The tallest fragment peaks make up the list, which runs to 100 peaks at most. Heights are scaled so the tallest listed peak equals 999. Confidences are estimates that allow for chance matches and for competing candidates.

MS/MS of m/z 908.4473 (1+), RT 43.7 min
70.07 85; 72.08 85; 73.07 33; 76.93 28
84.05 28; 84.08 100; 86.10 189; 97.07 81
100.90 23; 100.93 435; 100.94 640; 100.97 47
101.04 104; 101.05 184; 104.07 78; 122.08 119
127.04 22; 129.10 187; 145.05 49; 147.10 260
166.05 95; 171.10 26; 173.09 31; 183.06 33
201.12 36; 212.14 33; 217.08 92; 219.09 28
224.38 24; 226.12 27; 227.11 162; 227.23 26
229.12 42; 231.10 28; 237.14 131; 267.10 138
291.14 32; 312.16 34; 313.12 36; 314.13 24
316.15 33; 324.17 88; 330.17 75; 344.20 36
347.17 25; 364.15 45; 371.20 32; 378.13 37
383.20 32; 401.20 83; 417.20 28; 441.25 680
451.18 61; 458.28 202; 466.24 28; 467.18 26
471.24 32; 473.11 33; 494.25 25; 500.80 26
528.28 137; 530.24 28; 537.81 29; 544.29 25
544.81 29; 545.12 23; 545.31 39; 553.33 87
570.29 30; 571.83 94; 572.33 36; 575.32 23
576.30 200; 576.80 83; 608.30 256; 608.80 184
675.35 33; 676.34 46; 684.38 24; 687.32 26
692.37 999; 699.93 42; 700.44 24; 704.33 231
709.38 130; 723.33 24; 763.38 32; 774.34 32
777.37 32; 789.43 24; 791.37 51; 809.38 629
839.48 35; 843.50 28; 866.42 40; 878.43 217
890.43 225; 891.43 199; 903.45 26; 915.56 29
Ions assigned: 70.07 imm. P; 72.08 imm. V; 84.05 imm. E-H2O; 217.08 b2; 364.15 b3; 441.25 y4-NH3; 451.18 b4; 458.28 y4; 528.28 y5-NH3; 545.31 y5; 675.35 y6-NH3; 676.34 a6; 687.32 b6-NH3; 692.37 y6; 704.33 b6; 774.34 b7-NH3; 791.37 b7; 890.43 precursor-H2O; 891.43 precursor-NH3
Candidates, best first:
1. SEFSPRSV	99%
Molecular formula: C39H61N11O14
Explained intensity: 33%
Bond coverage: 5 of 7
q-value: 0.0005
Protein: Elongator complex protein 1 (ELP1, O95163)
Residues whose order the peaks leave open: S1-E2, P5-R6

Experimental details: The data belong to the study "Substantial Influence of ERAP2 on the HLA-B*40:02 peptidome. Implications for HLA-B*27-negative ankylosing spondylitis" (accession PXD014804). The biological source of the sample is Homo sapiens. Conditions of this sample: strain: HMy2.C1R transfected with HLA-B*40:02; material: B lymphoblastoid cells; extract: HLA class I-bound peptides (W6/32 immunoaffinity, acid elution). The peptides were analyzed without enzymatic digestion. Instrument: Q Exactive; fragmentation: HCD.